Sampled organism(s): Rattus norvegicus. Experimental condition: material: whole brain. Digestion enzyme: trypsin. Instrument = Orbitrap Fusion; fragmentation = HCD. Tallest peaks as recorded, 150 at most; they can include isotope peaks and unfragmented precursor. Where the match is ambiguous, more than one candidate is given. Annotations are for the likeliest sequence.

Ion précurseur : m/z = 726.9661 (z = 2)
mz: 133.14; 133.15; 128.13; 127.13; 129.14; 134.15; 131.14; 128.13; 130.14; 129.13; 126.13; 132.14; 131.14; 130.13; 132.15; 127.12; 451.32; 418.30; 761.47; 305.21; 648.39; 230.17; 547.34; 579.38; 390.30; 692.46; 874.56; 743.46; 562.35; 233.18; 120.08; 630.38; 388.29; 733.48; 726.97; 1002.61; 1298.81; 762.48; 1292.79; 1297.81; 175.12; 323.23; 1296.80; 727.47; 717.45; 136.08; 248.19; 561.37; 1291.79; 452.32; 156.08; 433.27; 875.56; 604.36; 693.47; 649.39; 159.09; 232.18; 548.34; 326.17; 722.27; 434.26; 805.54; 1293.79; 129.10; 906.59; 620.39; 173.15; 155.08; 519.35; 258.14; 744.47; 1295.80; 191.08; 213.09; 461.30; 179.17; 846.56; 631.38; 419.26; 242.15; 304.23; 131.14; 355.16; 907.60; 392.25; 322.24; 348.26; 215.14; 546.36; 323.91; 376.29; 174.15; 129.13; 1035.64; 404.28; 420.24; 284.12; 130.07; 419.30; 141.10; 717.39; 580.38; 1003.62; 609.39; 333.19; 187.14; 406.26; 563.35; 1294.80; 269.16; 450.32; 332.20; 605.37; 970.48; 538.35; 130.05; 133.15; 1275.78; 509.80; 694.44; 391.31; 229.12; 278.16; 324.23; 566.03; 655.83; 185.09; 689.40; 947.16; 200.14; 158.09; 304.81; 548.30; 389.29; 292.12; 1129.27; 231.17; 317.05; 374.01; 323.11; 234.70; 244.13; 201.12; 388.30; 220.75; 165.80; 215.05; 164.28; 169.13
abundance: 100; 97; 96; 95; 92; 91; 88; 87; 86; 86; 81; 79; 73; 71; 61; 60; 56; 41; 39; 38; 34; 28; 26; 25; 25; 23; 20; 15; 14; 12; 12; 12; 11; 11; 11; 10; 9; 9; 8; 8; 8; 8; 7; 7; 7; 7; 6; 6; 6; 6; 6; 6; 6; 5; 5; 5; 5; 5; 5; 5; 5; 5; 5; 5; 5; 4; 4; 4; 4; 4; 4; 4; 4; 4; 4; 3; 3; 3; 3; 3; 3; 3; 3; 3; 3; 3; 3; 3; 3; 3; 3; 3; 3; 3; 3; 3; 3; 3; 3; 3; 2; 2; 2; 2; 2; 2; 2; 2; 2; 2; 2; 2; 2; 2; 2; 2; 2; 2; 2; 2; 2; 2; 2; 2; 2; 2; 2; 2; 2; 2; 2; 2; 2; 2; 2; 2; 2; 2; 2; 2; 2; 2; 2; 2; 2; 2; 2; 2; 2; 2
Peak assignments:
* 126.13 = tag reporter
* 127.12 = tag reporter
* 127.13 = tag reporter
* 128.13 = tag reporter
* 128.13 = tag reporter
* 129.13 = tag reporter
* 129.13 = tag reporter
* 129.14 = tag reporter
* 130.13 = tag reporter
* 130.14 = tag reporter
* 131.14 = tag reporter
* 131.14 = tag reporter
* 131.14 = tag reporter
* 132.14 = tag reporter
* 132.15 = tag reporter
* 133.14 = tag reporter
* 133.15 = tag reporter
* 133.15 = tag reporter
* 134.15 = tag reporter
* 187.14 = internal TL-CO
* 215.14 = internal TL
* 242.15 = internal IQ
* 305.21 = tag ion
* 390.30 = a1
* 391.31 = a1 isotope
* 418.30 = b1
* 419.30 = b1 isotope
* 451.32 = y1
* 452.32 = y1 isotope
* 519.35 = a2
* 547.34 = b2
* 548.34 = b2 isotope
* 561.37 = y2-H2O
* 562.35 = y2-NH3
* 563.35 = y2-NH3 isotope
* 579.38 = y2
* 580.38 = y2 isotope
* 620.39 = a3
* 630.38 = b3-H2O
* 631.38 = b3-H2O isotope
* 648.39 = b3
* 649.39 = b3 isotope
* 692.46 = y3
* 693.47 = y3 isotope
* 726.97 = parent++
* 727.47 = parent++ isotope
* 733.48 = a4
* 743.46 = b4-H2O
* 744.47 = b4-H2O isotope
* 761.47 = b4
* 762.48 = b4 isotope
* 805.54 = y4
* 846.56 = a5
* 874.56 = b5
* 875.56 = b5 isotope
* 906.59 = y5
* 907.60 = y5 isotope
* 1002.61 = b6
* 1003.62 = b6 isotope
* 1035.64 = y6
ID: (+304.21)-LETLIQK(+304.21) 0.50; (+304.21)-LETLLQK(+304.21) 0.50
The sequence fits with Ile and with Leu.
Neutral mass: 1451.918 Da